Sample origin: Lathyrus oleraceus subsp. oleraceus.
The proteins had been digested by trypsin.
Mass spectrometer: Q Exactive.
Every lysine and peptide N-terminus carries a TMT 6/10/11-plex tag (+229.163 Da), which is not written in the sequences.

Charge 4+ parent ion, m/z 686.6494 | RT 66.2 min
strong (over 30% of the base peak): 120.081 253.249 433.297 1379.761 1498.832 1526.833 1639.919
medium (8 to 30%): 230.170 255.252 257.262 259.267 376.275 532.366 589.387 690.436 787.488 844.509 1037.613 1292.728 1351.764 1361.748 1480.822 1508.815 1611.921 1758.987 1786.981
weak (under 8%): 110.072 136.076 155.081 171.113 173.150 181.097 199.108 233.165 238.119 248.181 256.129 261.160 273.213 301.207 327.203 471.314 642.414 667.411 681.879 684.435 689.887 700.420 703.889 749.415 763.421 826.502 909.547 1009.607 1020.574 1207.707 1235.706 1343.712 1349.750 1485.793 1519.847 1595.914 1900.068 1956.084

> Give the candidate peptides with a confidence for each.
  AGLGRPQQPTGSFLFLGPTGVGK	99%

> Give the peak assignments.
immonium F at 120.081, internal GP at 155.081, internal GL at 171.113, internal PT-H2O at 181.097, internal PT at 199.108, intact tag at 230.170, internal FL-CO at 233.165, internal PTG-H2O at 238.119, internal PTG at 256.129, internal FL at 261.160, a1 at 273.213, b1 at 301.207, y1 at 376.275, y2 at 433.297, b3 at 471.314, y3 at 532.366, y4 at 589.387, b5-NH3 at 667.411, b5 at 684.435, y5 at 690.436, y6 at 787.488, y7-H2O at 826.502, y7 at 844.509, b7 at 909.547, a8 at 1009.607, b8-NH3 at 1020.574, b8 at 1037.613, a10 at 1207.707, b10 at 1235.706, b11 at 1292.728, a12 at 1351.764, b12-H2O at 1361.748, b12 at 1379.761, a13 at 1498.832, b13-H2O at 1508.815, b13 at 1526.833, a14 at 1611.921, b14 at 1639.919, a15 at 1758.987, b15 at 1786.981, b16 at 1900.068

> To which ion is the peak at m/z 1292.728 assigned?
Ion: b11. m/z: 1292.728. Corresponds to the first 11 residues (AGLGRPQQPTG), charge 1+.

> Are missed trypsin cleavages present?
None were missed.

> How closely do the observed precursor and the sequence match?
By calculation the m/z is 686.6469, which means an error of +3.6 ppm.

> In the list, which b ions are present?
b1, b3, b5, b7, b8, b10, b11, b12, b13, b14, b15 and b16.